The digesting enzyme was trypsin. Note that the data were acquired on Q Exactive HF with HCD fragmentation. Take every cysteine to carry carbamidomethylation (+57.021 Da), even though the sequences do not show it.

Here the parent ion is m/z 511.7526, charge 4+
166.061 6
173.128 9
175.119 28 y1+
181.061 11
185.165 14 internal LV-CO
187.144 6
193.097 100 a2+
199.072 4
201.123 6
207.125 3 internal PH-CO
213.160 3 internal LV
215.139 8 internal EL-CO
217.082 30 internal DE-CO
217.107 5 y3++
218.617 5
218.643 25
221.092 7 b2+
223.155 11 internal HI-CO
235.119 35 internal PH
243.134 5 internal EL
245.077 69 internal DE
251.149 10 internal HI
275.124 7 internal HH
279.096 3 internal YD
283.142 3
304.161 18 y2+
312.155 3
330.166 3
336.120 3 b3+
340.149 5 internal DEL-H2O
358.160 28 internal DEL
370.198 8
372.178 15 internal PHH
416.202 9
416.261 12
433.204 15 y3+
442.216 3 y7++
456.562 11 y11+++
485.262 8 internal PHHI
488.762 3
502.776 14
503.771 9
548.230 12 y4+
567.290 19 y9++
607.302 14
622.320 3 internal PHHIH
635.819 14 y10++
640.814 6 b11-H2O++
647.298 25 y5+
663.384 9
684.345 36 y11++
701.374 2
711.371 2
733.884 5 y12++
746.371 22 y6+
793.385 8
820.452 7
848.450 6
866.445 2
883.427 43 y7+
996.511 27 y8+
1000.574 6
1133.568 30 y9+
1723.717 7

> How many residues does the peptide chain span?
Residue count: 17.

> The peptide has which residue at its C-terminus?
R (arginine).

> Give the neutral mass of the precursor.
From (m/z − 1.00728) × 4 we get 2042.981 Da.

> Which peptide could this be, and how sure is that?
GYDELVPHHIHVVDEER, 0.99

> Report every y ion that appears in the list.
y1, y2, y3, y4, y5, y6, y7, y8, y9, y10, y11 and y12.

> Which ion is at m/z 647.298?
Peak at m/z 647.298, assigned y5+: the last 5 residues (VDEER), charge 1+.

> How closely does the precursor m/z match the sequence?
The error is +0.1 ppm relative to the theoretical m/z of 511.7525.